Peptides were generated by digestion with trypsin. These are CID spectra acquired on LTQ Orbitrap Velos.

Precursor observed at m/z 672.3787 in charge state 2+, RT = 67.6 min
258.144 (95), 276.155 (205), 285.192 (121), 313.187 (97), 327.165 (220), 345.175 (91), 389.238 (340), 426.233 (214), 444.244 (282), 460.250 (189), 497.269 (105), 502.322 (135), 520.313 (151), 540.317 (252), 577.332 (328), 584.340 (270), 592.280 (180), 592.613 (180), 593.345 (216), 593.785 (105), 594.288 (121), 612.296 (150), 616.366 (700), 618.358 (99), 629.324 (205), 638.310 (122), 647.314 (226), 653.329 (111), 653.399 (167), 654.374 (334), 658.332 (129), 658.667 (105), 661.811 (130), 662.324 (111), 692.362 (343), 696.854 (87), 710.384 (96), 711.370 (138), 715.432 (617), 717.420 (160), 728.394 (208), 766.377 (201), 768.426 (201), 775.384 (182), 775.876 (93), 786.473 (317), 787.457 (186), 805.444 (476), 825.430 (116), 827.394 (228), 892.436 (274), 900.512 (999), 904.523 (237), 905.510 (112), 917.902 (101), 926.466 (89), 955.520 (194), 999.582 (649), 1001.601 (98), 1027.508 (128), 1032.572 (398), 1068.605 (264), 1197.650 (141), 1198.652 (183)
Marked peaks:
y2 276.155
y3 389.238
y4 502.322
y5 616.366
y6 715.432
y7 786.473
y8 900.512
y9 999.582
y11^2+ 593.345
b4 345.175
b5 444.244
b7 629.324
b8 728.394
b10 955.520
b11 1068.605
b12 1197.650
y2-H2O 258.144
y11-H2O^2+ 584.340
b4-H2O 327.165
b5-H2O 426.233
b7-NH3 612.296
b8-H2O 710.384
b8-NH3 711.370
internal-VVN 313.187
b12 iso1 1198.652
Assignment: ASSVVNAVNILEK
Match probability: 99%
PTMs: none; Elemental formula: C58H102N16O20; Theoretical neutral mass: 1342.7456 Da; Mass error: -2.1 ppm; Explained intensity: 50%; Cleavages seen: 10 of 12; Precursor neutral mass: 1342.743 Da; Order not fixed by the main ion series: A1-S2, S3-V4